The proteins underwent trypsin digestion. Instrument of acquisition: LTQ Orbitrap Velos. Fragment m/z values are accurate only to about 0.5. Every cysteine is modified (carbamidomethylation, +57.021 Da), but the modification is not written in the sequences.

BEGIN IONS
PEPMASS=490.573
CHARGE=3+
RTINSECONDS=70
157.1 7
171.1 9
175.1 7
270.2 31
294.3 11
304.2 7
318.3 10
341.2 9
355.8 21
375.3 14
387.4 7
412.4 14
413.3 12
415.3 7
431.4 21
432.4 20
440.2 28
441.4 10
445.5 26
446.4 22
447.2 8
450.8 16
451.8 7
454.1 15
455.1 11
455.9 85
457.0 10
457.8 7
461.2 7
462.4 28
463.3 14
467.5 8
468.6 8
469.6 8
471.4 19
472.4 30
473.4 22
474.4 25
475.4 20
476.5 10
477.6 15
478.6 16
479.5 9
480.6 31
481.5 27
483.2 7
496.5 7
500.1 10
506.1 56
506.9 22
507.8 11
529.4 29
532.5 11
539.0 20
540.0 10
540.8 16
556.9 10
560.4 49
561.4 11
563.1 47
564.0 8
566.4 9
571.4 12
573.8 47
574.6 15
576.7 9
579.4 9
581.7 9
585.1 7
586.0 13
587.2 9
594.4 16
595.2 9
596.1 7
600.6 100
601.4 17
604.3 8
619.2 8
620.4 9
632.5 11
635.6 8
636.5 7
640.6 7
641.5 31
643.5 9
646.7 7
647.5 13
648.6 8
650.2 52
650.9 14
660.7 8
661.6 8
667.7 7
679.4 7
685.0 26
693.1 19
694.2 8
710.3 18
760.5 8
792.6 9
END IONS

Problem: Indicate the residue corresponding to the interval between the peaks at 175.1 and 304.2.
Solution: The separation is 129.1, consistent with glutamate (E) at residue mass 129.0.

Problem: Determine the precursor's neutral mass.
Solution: 1468.697 Da, i.e. (m/z − 1.00728) × 3.

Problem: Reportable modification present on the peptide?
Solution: Yes, oxidation on M8.

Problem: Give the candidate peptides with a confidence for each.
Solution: AVELFSLM(ox)MQER, probability 90%; or AVELFSLMM(ox)QER, probability 5%

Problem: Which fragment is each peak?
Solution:
- 175.1: y1
- 304.2: y2
- 563.1: y4
- 710.3: y5
- 412.4: y6^2+
- 455.9: y7^2+
- 529.4: y8^2+
- 586.0: y9^2+
- 650.2: y10^2+
- 171.1: b2
- 560.4: b5
- 647.5: b6
- 760.5: b7
- 157.1: y1-H2O
- 561.4: b5 13C
- 564.0: y4 13C

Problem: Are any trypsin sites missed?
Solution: Zero missed sites.

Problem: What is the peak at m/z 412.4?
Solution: The ion y6^2+ gives the peak at m/z 412.4; it corresponds to the last 6 residues (LMMQER), charge 2+.

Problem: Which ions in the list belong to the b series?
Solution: b2, b5, b6 and b7.